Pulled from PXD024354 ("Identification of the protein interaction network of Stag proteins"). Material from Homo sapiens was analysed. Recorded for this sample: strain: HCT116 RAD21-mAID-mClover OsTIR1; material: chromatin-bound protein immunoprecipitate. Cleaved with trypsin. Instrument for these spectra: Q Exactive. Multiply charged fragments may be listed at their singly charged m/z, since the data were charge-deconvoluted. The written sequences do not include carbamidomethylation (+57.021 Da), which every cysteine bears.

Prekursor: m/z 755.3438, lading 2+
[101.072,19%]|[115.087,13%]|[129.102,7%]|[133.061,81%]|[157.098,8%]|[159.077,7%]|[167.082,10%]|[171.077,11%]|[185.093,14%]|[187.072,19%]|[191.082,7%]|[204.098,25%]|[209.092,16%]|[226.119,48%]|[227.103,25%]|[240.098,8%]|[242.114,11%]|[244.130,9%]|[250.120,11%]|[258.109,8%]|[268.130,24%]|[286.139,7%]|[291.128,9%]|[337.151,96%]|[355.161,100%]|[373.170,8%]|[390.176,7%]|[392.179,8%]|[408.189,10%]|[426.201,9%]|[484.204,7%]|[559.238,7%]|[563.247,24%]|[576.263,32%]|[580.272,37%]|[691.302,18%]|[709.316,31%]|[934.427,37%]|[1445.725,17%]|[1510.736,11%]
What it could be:
1) EPQPEQPQPSTSAN (0.99)
Calculated monoisotopic mass: 1508.6743 Da; Mass error: -0.8 ppm; Matched intensity: 85%; Backbone bonds with an ion: 8 of 13; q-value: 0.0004; Observed mass: 1508.673 Da; Order not shown by the fragments: E1-P2, P4-Q6, P7-Q8, P9-S10
Ion assignments:
immonium Q 101.072
y1+ 133.061
internal-PS-CO 157.098
internal-SA 159.077
internal-PS-H2O 167.082
internal-PS 185.093
y2-NH3+ 187.072
y2+ 204.098
b2-H2O+ 209.092
internal-PQ 226.119
b2+ 227.103
internal-EQ-H2O 240.098
internal-EQ 258.109
internal-PST-H2O 268.130
internal-PST 286.139
y3+ 291.128
b3-H2O+ 337.151
b3+ 355.161
internal-PSTS 373.170
y4+ 392.179
y6-NH3+ 559.238
b5-H2O+ 563.247
y6+ 576.263
internal-PQPEQ 580.272
b6-H2O+ 691.302
b6+ 709.316
b8+ 934.427